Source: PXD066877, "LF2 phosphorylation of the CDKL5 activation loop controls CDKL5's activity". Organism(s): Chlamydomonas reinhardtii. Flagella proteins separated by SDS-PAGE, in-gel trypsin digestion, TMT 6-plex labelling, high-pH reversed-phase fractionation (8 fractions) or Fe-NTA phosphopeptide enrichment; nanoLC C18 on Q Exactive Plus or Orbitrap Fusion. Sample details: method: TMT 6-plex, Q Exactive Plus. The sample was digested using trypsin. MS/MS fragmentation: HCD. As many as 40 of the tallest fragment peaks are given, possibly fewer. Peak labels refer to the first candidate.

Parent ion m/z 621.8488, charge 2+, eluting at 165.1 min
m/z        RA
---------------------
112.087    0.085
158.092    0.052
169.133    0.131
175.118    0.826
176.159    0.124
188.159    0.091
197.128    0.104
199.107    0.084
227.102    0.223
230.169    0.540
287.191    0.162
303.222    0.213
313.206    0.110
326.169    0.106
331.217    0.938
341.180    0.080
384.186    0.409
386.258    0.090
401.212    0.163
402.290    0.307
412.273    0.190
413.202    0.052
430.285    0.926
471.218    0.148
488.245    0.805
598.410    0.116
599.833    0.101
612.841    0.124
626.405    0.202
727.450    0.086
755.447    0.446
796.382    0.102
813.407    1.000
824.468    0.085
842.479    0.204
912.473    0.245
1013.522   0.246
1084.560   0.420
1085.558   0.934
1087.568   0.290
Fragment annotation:
175.118: y1 +R
401.212: y3 +PE
488.245: y4 +S
813.407: y7 +PVE
912.473: y8 +V
331.217: b1 +[+229.1629]-T
430.285: b2 +V
626.405: b4 +PV
755.447: b5 +E
842.479: b6 +S
158.092: y1-NH3
384.186: y3-NH3
471.218: y4-NH3
796.382: y7-NH3
412.273: b2-H2O
824.468: b6-H2O
303.222: a1
402.290: a2
598.410: a4
727.450: a5
612.841: precursor-H2O^2
169.133: int VP-CO
197.128: int VP
199.107: int PE-CO
227.102: int PE
326.169: int PVE
413.202: int PVES
112.087: imm R-NH3
230.169: whole tag
Best candidate: [+229.1629]-TVPVESPER (secure)
Modified residues: a TMT 6/10/11-plex tag on the N-terminus; Precursor error: +1.0 ppm; Intensity explained: 77%; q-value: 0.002; Protein match: Inositol hexakisphosphate and diphosphoinositol-pentakisphosphate kinase (CHLRE_03g185500v5, A0A2K3DY21); Protein positions: 1414-1422; Species: Chlamydomonas reinhardtii; Observed mass: 1241.683 Da; Order not fixed by the main ion series: P3-V4, P7-E8